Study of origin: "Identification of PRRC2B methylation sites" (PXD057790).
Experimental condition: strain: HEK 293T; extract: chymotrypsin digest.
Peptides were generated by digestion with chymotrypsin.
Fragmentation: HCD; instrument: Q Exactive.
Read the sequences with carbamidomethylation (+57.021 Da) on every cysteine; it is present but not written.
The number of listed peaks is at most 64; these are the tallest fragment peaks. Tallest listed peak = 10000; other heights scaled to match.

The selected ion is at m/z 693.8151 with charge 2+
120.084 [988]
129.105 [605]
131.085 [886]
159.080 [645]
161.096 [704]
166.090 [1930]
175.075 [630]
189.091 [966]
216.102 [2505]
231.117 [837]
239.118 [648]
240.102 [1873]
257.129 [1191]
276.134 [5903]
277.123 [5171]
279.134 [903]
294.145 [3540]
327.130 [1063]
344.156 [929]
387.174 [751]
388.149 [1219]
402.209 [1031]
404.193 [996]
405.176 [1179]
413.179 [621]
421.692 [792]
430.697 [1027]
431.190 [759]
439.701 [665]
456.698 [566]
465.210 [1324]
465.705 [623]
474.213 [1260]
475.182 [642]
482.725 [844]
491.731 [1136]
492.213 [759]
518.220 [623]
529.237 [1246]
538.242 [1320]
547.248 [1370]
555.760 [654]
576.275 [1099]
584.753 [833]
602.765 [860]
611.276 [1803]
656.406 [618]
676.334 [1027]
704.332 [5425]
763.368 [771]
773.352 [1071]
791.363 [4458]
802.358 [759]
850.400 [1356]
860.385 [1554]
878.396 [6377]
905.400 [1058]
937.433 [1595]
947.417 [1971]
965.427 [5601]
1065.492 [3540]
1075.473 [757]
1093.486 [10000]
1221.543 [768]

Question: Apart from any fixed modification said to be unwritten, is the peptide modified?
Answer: Nope.

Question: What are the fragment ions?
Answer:
1093.49 b11
878.40 b9
276.13 y2-H2O
965.43 b10
704.33 b7
791.36 b8
294.15 y2
1065.49 a11
947.42 b10-H2O
611.28 b12 2+
937.43 a10
860.39 b9-H2O
547.25 b11 2+
850.40 a9
538.24 b11-H2O 2+
474.21 b10-H2O 2+
405.18 y3-NH3
576.28 b6
773.35 b8-H2O
402.21 b4
430.70 b9-H2O 2+
676.33 a7
404.19 y3-H2O
344.16 b7-NH3 2+
602.77 b12-NH3 2+
763.37 a8
1221.54 b12
431.19 b9-NH3 2+
492.21 y4-NH3
1075.47 b11-H2O
439.70 b9 2+

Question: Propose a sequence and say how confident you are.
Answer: STGRSSQSSSQQF
Assignment confidence: confident
Competing matches: nothing close

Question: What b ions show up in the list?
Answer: b4, b6, b7, b8, b9, b10, b11 and b12.